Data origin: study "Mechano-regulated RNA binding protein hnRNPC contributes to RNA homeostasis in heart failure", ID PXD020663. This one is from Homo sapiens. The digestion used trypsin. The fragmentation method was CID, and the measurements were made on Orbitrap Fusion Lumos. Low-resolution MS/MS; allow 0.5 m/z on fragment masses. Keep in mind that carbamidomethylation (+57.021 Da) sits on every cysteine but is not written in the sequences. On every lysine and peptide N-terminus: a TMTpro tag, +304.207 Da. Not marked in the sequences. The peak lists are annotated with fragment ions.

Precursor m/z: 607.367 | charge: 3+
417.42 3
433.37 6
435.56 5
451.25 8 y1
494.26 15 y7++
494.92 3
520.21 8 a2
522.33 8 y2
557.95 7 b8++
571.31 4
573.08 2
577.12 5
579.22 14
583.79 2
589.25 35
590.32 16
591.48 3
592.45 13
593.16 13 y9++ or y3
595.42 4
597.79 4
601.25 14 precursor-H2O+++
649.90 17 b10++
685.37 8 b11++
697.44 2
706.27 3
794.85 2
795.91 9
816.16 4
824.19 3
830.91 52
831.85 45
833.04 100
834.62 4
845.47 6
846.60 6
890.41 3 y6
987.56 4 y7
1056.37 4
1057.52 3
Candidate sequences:
1) SRSPTPPSIAAK: 99%
Modifications: only the fixed ones | Intensity explained: 23% | Bond coverage: 5 of 11 | Source protein: Titin (TTN, Q8WZ42) | Organism: Homo sapiens | Measured neutral mass: 1819.079 Da | Residues whose order the peaks leave open: S1-T5, P7-S8, I9-A10